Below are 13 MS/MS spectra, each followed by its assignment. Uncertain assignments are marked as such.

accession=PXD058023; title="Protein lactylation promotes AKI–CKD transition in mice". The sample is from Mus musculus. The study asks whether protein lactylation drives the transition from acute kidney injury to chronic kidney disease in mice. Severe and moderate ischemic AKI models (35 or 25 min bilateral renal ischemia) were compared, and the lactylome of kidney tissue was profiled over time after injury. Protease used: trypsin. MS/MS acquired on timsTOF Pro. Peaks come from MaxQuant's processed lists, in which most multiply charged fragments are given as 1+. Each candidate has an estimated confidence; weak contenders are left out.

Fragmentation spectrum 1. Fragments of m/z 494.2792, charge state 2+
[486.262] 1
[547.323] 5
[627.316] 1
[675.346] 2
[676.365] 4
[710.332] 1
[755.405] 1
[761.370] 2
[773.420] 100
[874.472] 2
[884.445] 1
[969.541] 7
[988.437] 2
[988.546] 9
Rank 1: LTPEWK(hib)K, probability 90%
PTMs: hydroxyisobutyrylation on K6
Formula: C47H74N10O13
Fragment matches: 547.323: y3+, 627.316: b5+, 676.365: y4+, 755.405: y5-H2O+, 773.420: y5+, 874.472: y6+

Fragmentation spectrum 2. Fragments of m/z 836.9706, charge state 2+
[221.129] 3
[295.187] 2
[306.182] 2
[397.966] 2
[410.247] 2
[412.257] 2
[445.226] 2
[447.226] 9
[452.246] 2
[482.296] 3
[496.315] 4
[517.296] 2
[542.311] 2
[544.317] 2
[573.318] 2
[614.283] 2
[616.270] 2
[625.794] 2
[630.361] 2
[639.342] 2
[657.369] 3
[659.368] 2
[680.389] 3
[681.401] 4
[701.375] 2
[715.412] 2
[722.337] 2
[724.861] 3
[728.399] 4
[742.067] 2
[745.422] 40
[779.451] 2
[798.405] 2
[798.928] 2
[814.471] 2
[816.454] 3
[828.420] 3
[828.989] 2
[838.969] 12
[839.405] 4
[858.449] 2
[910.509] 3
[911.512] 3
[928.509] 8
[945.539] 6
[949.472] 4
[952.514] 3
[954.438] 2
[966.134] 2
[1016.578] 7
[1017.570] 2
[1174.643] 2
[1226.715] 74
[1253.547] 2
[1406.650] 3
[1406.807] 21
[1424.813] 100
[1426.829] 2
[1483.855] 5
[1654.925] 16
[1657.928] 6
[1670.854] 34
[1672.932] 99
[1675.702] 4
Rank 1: TFPTPIAK(lac)PPVFTGK, probability 40%
Fragment matches: 221.129: a2+, 447.226: b4+, 452.246: y4+, 482.296: internal PIAK(lac), 630.361: y6-H2O+, 639.342: b6-H2O+, 657.369: b6+, 728.399: b7+, 745.422: y7+, 910.509: b8-H2O+, 928.509: b8+, 945.539: y8+, 1016.578: y9+, 1226.715: y11+, 1406.807: y13-H2O+, 1424.813: y13+, 1672.932: precursor+

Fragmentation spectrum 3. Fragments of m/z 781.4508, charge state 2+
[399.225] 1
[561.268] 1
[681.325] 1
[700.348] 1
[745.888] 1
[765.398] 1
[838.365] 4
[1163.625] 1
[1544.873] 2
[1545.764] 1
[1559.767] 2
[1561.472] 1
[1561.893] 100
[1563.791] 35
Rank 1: no peptide assigned

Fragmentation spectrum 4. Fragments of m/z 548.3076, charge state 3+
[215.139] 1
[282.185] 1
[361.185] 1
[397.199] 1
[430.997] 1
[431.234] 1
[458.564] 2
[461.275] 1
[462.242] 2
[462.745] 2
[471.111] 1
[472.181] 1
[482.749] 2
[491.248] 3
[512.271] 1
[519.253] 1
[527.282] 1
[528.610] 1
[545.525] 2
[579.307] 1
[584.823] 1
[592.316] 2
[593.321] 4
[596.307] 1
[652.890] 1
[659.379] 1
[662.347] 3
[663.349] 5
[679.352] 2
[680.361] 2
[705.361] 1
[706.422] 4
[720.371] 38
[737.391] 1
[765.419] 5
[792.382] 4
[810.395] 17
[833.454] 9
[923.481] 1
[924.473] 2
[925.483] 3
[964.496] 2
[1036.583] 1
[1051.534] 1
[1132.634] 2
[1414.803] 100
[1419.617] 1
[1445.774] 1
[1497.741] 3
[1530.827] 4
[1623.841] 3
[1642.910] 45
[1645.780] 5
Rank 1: LDPGKPESILKMTK(hib), probability 30%; LDPGKPESILK(hib)MTK, probability 10%
The fragments leave the site open.
Fragment matches (best match): 215.139: y1-H2O+, 596.307: internal PGKPES, 659.379: y11++, 706.422: y5+, 737.391: b7+, 765.419: y13++, 1132.634: y9+, 1414.803: y12+, 1642.910: precursor+

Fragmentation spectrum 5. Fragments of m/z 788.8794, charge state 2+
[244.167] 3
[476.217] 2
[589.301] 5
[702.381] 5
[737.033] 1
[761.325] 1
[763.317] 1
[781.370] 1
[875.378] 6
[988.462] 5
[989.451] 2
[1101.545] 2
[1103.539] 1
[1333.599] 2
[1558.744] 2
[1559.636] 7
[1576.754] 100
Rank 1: C(cam)TK(hib)IINADSEDPK, probability 40%
Fragment matches: 244.167: y2+, 476.217: b3+, 589.301: b4+, 702.381: b5+, 761.325: y7+, 875.378: y8+, 988.462: y9+, 1101.545: y10+, 1333.599: b11+, 1576.754: precursor+

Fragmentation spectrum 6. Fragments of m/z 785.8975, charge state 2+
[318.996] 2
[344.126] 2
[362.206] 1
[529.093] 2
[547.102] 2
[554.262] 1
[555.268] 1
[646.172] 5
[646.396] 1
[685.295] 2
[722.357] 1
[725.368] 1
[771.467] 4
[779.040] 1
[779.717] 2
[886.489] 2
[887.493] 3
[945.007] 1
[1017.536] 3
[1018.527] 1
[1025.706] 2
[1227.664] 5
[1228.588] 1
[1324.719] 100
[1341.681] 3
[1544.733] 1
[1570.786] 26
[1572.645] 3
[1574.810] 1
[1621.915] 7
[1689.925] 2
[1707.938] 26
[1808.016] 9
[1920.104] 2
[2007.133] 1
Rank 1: DMPPLMDPALK(hib)EK, probability 30%; DMPPLMDPALKEK(hib), probability 10%
The fragments leave the site open.
Fragment matches (best match): 344.126: b3+, 554.262: b5+, 685.295: b6+, 771.467: y6+, 886.489: y7+, 1017.536: y8+, 1227.664: y10+, 1324.719: y11+, 1570.786: precursor+

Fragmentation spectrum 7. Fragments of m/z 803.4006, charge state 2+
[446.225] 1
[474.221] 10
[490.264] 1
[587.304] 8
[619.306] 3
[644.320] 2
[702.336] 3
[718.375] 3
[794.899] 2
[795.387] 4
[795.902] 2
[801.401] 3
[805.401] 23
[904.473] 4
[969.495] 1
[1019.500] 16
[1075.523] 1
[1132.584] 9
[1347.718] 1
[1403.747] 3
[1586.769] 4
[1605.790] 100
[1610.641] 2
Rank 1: SDGK(hib)IDVSVEAASGGK, probability 90%
PTMs: hydroxyisobutyrylation on K4
Formula: C66H112N18O28
Fragment matches: 446.225: a4+, 474.221: b4+, 490.264: y6+, 587.304: b5+, 619.306: y7+, 702.336: b6+, 718.375: y8+, 794.899: precursor-NH3++, 801.401: b7+, 805.401: y9+, 904.473: y10+, 969.495: b9-H2O+, 1019.500: y11+, 1132.584: y12+, 1403.747: y14+, 1605.790: precursor+

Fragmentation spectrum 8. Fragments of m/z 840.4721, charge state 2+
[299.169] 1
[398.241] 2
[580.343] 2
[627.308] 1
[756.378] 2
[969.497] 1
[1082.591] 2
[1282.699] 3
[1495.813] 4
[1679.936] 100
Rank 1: IANVSILK(hib)QHEVDK, probability 40%
Fragment matches: 299.169: b3+, 398.241: b4+, 580.343: b6-H2O+, 627.308: y5+, 969.497: y7+, 1082.591: y8+, 1282.699: y10+, 1495.813: y12+, 1679.936: precursor+

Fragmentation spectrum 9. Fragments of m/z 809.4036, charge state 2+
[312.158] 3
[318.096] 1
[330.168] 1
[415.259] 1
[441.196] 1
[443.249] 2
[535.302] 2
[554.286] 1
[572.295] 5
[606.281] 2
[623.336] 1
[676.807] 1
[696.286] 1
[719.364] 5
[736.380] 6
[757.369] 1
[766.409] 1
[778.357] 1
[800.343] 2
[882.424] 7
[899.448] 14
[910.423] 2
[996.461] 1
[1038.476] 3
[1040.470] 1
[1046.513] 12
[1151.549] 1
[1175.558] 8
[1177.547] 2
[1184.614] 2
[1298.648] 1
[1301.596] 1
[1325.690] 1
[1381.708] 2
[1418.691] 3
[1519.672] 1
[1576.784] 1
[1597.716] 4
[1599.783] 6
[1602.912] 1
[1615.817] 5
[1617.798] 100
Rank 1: LSELEFYNSK(hib)SSK, probability 85%
PTMs: hydroxyisobutyrylation on K10
Formula: C72H112N16O26
Fragment matches: 312.158: b3-H2O+, 330.168: b3+, 415.259: a4+, 443.249: b4+, 535.302: y4+, 554.286: b5-H2O+, 572.295: b5+, 719.364: b6+, 736.380: y6+, 882.424: b7+, 899.448: y7+, 996.461: b8+, 1046.513: y8+, 1175.558: y9+, 1617.798: precursor+

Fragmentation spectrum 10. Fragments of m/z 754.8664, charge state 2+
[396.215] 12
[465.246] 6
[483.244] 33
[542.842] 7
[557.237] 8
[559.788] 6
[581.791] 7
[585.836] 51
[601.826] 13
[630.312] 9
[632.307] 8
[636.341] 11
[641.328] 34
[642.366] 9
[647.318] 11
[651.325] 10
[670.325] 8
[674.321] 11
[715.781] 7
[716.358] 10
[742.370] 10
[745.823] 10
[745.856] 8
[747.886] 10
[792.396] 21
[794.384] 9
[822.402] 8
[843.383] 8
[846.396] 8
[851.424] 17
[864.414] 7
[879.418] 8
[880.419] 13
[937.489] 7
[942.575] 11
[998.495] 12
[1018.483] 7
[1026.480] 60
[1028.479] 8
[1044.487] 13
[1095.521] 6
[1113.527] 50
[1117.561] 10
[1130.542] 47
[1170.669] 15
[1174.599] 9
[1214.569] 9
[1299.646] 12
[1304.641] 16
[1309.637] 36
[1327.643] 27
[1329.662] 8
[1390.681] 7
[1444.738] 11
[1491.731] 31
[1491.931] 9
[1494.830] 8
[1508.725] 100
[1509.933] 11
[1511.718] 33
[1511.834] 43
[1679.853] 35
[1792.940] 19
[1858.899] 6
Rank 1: GFFLNHYFSK(hib)Y, probability 90%
PTMs: hydroxyisobutyrylation on K10
Formula: C76H97N15O18
Fragment matches: 396.215: y2+, 465.246: b4+, 483.244: y3+, 630.312: y4+, 716.358: b6+, 745.856: precursor-H2O++, 851.424: a7+, 879.418: b7+, 998.495: a8+, 1026.480: b8+, 1044.487: y7+, 1095.521: b9-H2O+, 1113.527: b9+, 1304.641: y9+, 1309.637: b10-H2O+, 1327.643: b10+, 1508.725: precursor+

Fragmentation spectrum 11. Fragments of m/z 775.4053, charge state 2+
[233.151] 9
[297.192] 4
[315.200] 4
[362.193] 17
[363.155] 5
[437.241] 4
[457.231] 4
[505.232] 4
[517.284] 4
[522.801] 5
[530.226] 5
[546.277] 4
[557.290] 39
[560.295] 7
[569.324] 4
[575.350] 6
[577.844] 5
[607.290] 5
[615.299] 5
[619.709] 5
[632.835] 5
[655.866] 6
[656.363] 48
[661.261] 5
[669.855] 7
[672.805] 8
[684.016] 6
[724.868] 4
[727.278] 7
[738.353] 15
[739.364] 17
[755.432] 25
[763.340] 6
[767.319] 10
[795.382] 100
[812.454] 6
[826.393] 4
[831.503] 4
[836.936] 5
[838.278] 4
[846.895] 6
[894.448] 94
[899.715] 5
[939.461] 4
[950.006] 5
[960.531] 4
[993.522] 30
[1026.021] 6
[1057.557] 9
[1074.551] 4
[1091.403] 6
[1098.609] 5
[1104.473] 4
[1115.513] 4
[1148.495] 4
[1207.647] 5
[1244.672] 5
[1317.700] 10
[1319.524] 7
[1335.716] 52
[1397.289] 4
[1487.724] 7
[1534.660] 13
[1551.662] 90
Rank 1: DVQK(hib)VVGFDAVMR, probability 90%
PTMs: hydroxyisobutyrylation on K4
Formula: C68H112N18O21S
Fragment matches: 557.290: b4+, 656.363: b5+, 738.353: y6+, 755.432: b6+, 795.382: y7+, 812.454: b7+, 894.448: y8+, 993.522: y9+, 1074.551: b9+, 1207.647: y10+, 1244.672: b11+, 1317.700: y11-H2O+, 1335.716: y11+

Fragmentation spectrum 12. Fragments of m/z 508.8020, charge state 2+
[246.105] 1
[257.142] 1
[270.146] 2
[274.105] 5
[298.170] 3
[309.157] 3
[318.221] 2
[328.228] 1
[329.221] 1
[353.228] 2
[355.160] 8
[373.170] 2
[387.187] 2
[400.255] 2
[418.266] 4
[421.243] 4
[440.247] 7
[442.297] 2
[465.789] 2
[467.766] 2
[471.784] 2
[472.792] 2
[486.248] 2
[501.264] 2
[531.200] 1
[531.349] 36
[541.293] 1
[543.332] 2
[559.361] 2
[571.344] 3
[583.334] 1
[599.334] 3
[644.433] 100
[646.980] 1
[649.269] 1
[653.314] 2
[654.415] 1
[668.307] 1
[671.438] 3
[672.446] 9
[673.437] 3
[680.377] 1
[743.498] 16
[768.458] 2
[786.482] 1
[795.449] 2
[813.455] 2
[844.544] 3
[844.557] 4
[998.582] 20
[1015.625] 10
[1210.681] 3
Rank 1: GDTVLLK(hib)GK, probability 80%; GDTVLLKGK(hib), probability 5%
The fragments leave the site open.
Fragment matches (best match): 246.105: a3+, 274.105: b3+, 355.160: b4-H2O+, 373.170: b4+, 400.255: y3-H2O+, 418.266: y3+, 471.784: y8-NH3++, 486.248: b5+, 531.349: y4+, 571.344: a6+, 599.334: b6+, 644.433: y5+, 743.498: y6+, 795.449: b7-H2O+, 813.455: b7+, 844.544: y7+

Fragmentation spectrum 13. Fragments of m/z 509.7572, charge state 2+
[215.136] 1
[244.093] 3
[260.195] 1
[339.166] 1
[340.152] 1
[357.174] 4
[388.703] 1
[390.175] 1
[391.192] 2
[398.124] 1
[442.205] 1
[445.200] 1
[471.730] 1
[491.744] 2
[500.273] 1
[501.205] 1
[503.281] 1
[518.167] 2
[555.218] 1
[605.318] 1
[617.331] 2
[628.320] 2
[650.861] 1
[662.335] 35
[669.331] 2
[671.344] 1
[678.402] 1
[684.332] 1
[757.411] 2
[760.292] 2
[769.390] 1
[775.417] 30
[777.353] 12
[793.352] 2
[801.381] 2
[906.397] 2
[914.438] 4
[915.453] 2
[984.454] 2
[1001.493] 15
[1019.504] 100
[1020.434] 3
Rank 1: ENIGK(hib)EDK, probability 50%; ENIGKEDK(hib), probability 35%
The fragments leave the site open.
Fragment matches (best match): 244.093: b2+, 339.166: b3-H2O+, 340.152: b3-NH3+, 357.174: b3+, 605.318: y4+, 628.320: b5+, 662.335: y5+, 757.411: y6-H2O+, 775.417: y6+